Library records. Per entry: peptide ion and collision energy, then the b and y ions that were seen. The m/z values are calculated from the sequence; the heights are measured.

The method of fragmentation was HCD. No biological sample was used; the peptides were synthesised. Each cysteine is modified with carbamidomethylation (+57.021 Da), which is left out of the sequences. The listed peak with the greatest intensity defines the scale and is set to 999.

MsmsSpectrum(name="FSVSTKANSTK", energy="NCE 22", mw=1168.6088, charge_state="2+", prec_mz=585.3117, msms={147.113: (230, "y1"), 235.108: (350, "b2"), 418.727: (310, "y8 2+"), 421.208: (120, "b4"), 449.235: (100, "y4"), 468.261: (999, "y9 2+"), 511.777: (769, "y10 2+"), 520.273: (210, "y5"), 648.367: (360, "y6"), 749.415: (340, "y7"), 836.447: (939, "y8"), 935.516: (300, "y9"), 1023.511: (240, "b10")})

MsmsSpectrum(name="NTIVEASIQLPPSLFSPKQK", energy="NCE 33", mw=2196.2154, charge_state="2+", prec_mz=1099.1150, msms={147.113: (30, "y1"), 216.098: (120, "b2"), 329.182: (230, "b3"), 428.250: (130, "b4"), 500.319: (200, "y4"), 557.293: (80, "b5"), 587.351: (150, "y5"), 628.330: (90, "b6"), 715.362: (30, "b7"), 734.420: (30, "y6"), 847.504: (30, "y7"), 1031.588: (90, "y9"), 1128.641: (999, "y10"), 1241.725: (170, "y11"), 1369.784: (40, "y12"), 1482.868: (50, "y13"), 1569.900: (40, "y14")})

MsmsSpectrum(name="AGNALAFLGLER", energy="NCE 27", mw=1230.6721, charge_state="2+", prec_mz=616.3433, msms={129.066: (20, "b2"), 175.119: (40, "y1"), 243.109: (240, "b3"), 304.162: (40, "y2"), 314.146: (380, "b4"), 417.246: (40, "y3"), 427.230: (180, "b5"), 474.267: (360, "y4"), 498.267: (80, "b6"), 587.351: (230, "y5"), 645.336: (30, "b7"), 734.420: (549, "y6"), 758.420: (30, "b8"), 805.457: (999, "y7"), 815.441: (20, "b9"), 918.541: (430, "y8"), 989.578: (100, "y9")})

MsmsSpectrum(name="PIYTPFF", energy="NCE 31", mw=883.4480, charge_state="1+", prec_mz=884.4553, msms={211.144: (859, "b2"), 313.155: (380, "y2"), 374.207: (759, "b3"), 410.207: (999, "y3"), 475.255: (490, "b4"), 511.255: (280, "y4")})